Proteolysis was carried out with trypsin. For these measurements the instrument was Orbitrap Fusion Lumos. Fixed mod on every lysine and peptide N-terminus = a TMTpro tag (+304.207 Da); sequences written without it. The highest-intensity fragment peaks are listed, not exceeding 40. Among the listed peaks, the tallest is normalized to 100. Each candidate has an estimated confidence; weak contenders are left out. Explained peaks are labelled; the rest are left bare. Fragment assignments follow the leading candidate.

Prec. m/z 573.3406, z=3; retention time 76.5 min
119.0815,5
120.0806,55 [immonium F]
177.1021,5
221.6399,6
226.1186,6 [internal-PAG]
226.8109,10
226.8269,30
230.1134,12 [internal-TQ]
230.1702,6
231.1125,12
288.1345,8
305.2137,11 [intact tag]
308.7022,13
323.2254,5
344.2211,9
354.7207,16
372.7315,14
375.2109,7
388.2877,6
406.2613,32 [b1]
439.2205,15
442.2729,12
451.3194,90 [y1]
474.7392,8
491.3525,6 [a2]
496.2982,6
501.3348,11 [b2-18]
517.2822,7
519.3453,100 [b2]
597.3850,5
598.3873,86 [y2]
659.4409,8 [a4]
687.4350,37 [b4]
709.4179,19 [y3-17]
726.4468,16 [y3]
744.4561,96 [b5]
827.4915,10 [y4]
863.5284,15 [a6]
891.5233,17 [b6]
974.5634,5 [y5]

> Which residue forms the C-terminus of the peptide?
Lysine (K)

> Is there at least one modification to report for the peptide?
No modifications to list.

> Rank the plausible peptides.
TLPAGFTQFK, 0.99

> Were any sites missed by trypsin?
No missed sites.

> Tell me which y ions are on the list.
y1, y2, y3, y4 and y5.